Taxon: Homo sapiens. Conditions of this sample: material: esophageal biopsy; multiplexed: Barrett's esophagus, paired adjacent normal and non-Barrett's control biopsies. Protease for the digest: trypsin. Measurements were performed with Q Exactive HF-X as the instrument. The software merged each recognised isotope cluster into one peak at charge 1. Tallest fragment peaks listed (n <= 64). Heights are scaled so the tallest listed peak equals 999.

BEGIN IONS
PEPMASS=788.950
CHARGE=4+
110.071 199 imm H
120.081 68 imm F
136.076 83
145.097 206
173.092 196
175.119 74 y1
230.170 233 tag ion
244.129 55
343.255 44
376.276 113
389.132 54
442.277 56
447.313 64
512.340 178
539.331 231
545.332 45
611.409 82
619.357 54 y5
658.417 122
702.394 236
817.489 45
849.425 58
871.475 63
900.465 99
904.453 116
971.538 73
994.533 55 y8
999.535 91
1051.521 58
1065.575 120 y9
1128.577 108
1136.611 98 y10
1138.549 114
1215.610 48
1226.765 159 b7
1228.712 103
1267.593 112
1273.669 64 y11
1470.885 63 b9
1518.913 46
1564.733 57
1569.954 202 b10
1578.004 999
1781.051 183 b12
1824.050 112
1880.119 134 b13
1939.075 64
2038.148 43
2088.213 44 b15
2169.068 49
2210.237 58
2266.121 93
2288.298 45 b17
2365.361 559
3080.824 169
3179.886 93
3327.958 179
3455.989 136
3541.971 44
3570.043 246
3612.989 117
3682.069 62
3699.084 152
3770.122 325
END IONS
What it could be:
  (tmt)-QLNVNAK(tmt)PFVPNVHAAEFVPSFLR (good, 90%)
Modified residues: a TMT 6/10/11-plex tag on the N-terminus and a TMT 6/10/11-plex tag on K7
Elemental formula: C142[13C]8H232N36[15N]2O36
Monoisotopic mass: 3151.7701 Da
Cleavages seen: 11 of 23
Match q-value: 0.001